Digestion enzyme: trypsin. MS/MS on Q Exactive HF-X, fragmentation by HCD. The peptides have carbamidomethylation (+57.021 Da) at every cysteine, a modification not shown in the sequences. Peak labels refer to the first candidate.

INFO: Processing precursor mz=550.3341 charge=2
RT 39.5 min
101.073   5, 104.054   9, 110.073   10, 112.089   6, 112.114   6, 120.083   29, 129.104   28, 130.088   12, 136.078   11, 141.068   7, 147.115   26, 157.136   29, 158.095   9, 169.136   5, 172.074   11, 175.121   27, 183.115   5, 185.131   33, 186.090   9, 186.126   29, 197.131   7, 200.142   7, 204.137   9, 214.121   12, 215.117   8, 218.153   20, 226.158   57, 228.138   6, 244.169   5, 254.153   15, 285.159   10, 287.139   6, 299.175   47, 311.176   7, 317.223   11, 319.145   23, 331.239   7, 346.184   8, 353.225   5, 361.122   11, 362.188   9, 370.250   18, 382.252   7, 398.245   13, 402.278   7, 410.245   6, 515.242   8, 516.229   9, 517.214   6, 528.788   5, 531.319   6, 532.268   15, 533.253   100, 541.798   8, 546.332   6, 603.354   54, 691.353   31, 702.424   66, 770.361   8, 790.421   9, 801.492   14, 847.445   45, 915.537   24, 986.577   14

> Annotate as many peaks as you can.
101.073 [Imm-Q]; 129.104 [y1-H2O]; 130.088 [y1-NH3]; 147.115 [y1]; 157.136 [a2]; 185.131 [b2]; 186.126 [y2-H2O]; 204.137 [y2]; 285.159 [internal ANV]; 287.139 [internal GTQ]; 299.175 [b3]; 317.223 [y3]; 370.250 [a4]; 398.245 [b4]; 546.332 [y5]; 603.354 [y6]; 702.424 [y7]; 801.492 [y8]; 915.537 [y9]; 986.577 [y10]

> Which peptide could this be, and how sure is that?
IANVVGTQLGK
Est. probability: 99%